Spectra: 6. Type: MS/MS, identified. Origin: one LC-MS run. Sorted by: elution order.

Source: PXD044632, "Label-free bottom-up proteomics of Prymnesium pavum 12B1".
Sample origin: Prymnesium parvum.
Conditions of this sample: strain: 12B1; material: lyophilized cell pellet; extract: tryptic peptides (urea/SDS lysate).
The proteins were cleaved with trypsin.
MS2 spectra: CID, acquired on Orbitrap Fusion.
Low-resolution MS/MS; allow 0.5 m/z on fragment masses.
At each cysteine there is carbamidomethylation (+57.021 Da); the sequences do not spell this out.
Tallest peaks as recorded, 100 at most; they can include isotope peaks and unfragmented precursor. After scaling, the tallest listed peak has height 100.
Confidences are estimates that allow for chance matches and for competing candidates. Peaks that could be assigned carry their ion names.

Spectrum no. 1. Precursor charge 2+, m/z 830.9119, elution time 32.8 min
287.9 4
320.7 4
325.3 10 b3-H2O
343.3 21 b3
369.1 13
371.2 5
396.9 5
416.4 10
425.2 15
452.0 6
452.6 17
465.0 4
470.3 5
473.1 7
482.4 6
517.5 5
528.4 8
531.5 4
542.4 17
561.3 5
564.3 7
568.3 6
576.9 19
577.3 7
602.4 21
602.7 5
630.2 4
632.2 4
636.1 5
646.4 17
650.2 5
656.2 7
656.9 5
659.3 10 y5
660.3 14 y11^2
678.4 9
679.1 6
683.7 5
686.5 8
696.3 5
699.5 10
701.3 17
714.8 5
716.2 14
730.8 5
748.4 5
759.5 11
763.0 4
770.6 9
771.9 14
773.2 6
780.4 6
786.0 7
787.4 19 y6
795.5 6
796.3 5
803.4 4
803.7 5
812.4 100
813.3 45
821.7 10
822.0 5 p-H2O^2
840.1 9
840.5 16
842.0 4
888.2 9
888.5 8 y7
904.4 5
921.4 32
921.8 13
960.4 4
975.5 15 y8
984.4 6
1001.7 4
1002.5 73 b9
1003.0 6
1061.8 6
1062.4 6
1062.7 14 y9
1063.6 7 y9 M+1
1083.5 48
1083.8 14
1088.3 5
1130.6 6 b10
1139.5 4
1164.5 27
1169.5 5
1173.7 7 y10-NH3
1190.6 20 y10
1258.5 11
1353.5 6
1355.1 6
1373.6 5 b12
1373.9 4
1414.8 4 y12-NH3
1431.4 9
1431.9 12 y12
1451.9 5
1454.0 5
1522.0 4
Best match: TQLQQSSTQQQDLR
Reliability: near certain, 99%
Next best: none
PTMs: none
Calculated monoisotopic mass: 1659.8176 Da
Bonds covered: 10 of 13
Measured neutral mass: 1659.809 Da

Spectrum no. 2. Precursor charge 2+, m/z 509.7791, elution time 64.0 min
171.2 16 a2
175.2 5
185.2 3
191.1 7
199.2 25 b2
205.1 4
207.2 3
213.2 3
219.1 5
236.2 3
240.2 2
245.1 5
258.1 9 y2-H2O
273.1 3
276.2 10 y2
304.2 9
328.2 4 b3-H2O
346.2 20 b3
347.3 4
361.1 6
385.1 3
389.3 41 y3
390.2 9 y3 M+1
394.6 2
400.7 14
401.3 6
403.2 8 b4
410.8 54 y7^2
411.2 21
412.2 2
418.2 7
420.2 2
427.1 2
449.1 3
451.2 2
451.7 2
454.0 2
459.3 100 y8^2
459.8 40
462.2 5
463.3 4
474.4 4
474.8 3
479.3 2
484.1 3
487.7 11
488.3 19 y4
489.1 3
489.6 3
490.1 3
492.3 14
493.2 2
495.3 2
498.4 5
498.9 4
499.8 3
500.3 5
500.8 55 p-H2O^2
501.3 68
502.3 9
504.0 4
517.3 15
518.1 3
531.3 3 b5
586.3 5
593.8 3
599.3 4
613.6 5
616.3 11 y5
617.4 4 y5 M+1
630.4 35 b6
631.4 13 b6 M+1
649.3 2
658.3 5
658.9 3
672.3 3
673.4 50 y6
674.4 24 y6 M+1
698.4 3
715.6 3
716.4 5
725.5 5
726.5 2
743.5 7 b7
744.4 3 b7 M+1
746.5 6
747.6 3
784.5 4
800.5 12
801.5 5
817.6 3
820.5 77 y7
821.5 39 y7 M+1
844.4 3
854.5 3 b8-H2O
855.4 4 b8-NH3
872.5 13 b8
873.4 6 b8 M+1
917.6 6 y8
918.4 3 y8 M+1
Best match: TPFGQVLEK
Reliability: near certain, 99%
Next best: none
PTMs: none
Calculated monoisotopic mass: 1017.5495 Da
Bonds covered: 8 of 8
Measured neutral mass: 1017.544 Da

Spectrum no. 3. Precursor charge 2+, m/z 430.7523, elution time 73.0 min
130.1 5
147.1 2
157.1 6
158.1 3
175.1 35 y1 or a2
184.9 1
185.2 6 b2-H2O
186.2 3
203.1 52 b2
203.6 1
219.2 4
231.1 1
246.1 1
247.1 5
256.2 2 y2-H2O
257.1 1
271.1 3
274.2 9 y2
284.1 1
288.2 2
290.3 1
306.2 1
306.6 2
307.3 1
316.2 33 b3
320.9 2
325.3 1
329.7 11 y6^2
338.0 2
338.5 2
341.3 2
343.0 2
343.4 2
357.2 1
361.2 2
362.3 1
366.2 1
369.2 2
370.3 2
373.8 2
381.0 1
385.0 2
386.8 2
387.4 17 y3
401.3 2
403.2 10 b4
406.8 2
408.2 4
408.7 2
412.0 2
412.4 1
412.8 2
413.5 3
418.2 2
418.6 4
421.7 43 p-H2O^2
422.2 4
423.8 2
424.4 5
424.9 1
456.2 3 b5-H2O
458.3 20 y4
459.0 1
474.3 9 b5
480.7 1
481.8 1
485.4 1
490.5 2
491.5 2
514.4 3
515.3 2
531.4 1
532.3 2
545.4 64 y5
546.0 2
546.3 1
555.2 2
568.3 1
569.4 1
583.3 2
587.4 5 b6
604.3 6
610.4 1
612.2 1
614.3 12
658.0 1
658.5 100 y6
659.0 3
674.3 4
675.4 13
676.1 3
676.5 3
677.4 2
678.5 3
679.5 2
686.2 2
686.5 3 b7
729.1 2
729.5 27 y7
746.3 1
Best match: MALSALVR
Reliability: near certain, 99%
Next best: none
PTMs: none
Calculated monoisotopic mass: 859.4950 Da
Bonds covered: 7 of 7
Measured neutral mass: 859.490 Da

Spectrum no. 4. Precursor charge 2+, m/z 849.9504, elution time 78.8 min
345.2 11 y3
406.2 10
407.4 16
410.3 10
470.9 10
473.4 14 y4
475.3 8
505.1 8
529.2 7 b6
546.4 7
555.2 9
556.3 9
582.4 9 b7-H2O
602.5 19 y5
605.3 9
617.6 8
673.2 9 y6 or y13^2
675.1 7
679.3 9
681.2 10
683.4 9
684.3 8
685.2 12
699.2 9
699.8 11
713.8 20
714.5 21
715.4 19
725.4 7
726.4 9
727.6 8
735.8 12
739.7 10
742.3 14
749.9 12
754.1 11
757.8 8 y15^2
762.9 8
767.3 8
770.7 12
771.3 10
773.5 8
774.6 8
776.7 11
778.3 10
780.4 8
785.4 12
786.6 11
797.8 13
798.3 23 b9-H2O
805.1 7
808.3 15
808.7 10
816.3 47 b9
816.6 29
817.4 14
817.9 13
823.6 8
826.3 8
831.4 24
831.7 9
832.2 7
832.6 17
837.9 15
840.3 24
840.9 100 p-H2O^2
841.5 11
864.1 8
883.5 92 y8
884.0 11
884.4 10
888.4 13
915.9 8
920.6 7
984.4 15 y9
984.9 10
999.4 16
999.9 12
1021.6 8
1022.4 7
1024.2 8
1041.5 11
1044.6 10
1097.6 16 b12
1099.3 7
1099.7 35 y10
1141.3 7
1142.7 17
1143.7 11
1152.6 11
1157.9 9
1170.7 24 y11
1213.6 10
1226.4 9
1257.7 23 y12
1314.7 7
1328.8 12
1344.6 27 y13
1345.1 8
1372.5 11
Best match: LAVASSADTPLAEQIGR
Reliability: near certain, 99%
Next best: none
PTMs: none
Calculated monoisotopic mass: 1697.8948 Da
Bonds covered: 10 of 16
Measured neutral mass: 1697.886 Da

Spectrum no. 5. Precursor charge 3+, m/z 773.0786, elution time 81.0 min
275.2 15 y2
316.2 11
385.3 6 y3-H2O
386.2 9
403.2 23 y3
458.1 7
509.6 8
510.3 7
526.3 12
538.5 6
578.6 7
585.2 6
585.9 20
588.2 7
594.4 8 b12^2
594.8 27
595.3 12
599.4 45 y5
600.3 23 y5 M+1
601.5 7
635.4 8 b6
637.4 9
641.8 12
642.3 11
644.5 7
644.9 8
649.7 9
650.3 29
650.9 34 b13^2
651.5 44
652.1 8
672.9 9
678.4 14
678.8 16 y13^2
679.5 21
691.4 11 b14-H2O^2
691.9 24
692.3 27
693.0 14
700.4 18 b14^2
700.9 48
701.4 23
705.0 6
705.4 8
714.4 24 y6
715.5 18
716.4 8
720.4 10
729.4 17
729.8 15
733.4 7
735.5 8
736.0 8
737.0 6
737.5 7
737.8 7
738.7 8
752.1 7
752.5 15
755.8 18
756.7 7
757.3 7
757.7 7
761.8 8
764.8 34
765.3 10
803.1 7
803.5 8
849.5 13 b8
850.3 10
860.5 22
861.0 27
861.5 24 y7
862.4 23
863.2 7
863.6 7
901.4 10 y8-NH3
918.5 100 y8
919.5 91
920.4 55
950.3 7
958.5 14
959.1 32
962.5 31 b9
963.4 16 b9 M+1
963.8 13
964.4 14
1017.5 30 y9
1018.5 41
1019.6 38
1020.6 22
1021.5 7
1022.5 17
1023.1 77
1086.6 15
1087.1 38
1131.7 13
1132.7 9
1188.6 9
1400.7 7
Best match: AVHNVNTIIGPALVGM[Oxidation]DPVQQK
Reliability: near certain, 99%
Next best: none
PTMs: oxidation on M16
Calculated monoisotopic mass: 2316.2260 Da
Bonds covered: 11 of 21
Measured neutral mass: 2316.214 Da

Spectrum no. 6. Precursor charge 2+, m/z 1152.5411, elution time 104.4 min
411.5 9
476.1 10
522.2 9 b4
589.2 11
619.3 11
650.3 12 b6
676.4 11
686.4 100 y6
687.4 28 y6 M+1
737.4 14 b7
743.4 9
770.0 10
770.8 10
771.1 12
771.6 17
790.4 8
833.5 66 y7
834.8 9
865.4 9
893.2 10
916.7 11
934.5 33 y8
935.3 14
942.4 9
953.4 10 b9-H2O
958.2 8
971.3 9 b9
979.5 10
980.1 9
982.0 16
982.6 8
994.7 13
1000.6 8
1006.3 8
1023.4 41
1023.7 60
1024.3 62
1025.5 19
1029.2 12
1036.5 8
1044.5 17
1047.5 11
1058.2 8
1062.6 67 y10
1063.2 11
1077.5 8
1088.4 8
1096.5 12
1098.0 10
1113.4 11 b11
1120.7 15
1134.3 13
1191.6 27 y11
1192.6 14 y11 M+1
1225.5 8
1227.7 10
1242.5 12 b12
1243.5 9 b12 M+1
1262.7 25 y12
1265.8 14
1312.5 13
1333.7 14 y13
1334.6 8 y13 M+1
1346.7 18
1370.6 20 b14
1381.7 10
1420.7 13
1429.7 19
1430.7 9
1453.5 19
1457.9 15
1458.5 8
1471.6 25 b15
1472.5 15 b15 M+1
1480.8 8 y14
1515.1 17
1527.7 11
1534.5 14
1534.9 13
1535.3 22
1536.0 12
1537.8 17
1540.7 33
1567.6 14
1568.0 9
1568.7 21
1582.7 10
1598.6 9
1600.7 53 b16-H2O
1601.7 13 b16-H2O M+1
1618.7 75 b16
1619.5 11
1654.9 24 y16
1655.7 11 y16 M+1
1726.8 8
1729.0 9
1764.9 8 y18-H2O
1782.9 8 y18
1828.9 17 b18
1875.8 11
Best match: FCLTGASSM[Oxidation]AAEGATFPIDITK
Reliability: near certain, 99%
Next best: none
PTMs: oxidation on M9
Calculated monoisotopic mass: 2303.0814 Da
Bonds covered: 12 of 21
Measured neutral mass: 2303.068 Da